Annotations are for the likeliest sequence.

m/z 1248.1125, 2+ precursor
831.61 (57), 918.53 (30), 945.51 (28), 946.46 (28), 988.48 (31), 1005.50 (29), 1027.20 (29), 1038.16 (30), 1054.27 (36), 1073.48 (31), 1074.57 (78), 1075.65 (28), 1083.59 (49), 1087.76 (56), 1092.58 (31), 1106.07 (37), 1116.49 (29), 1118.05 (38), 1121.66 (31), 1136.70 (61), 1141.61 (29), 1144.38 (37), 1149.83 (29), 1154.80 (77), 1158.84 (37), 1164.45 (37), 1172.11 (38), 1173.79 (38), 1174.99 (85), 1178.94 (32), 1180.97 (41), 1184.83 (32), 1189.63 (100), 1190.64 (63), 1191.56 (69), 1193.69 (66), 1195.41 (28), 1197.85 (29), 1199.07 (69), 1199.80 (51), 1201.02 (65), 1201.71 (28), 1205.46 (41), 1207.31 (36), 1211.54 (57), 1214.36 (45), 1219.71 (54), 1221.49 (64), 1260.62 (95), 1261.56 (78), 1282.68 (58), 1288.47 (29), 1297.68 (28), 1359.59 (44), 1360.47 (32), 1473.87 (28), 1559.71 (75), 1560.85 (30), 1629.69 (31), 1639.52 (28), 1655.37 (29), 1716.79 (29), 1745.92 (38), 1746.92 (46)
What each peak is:
831.61 y8
945.51 y9
1074.57 y10
1189.63 y11
1260.62 y12
1359.59 y13
1559.71 y15
1745.92 y17
1136.70 b12
1288.47 b14-H2O
1005.50 b11-H2O or y19(2+)
1075.65 y10 13C
1190.64 y11 13C
1261.56 y12 13C
1360.47 y13 13C
1560.85 y15 13C
1746.92 y17 13C
Peptide matches: {"VSNGAGTM[+31.9898]SVSLVADENPFAQGALK": "very low"}
Precursor neutral mass: 2494.210 Da

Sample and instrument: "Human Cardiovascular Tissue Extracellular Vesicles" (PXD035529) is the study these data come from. Sample details: organism: Homo sapiens; material: carotid artery tissue extracellular vesicles. Proteins were subjected to digestion with trypsin. Spectra from Orbitrap Fusion Lumos, fragmentation method CID. Fragment masses are of low resolution, good to about 0.5 m/z.